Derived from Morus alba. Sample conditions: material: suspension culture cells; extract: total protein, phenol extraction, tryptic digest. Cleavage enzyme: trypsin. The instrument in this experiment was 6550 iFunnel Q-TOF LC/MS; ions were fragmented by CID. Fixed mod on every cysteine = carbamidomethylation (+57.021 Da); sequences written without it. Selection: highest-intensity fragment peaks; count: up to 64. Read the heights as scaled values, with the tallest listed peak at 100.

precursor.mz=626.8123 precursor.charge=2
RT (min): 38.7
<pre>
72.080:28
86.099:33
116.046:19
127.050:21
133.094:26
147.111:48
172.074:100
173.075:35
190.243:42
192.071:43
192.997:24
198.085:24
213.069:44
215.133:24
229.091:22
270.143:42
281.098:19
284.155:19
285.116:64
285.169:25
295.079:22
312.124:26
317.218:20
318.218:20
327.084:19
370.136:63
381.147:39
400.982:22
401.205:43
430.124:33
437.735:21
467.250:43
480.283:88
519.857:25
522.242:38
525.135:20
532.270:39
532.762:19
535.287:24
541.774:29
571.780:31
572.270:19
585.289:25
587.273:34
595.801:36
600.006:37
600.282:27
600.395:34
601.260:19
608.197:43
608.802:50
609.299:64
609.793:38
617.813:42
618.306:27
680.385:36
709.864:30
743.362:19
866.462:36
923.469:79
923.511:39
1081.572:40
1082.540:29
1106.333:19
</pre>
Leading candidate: GNGTGGESIYGLK
Confidence: high, 99%
Not ruled out: n/a
Modifications: none; Theoretical neutral mass: 1251.6095 Da; Mass error: +0.4 ppm; Backbone bonds with an ion: 8 of 12; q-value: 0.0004
Peak labels: 86.099 -> immonium L/I | 147.111 -> y1 | 172.074 -> b2 | 229.091 -> b3 | 312.124 -> b4-18 | 317.218 -> y3 | 370.136 -> b5-17 | 480.283 -> y4 | 532.270 -> y11-18^2 | 532.762 -> y11-17^2 | 617.813 -> prec-18^2 | 618.306 -> prec-17^2 | 680.385 -> y6 | 866.462 -> y8 | 923.469 -> y9 | 1081.572 -> y11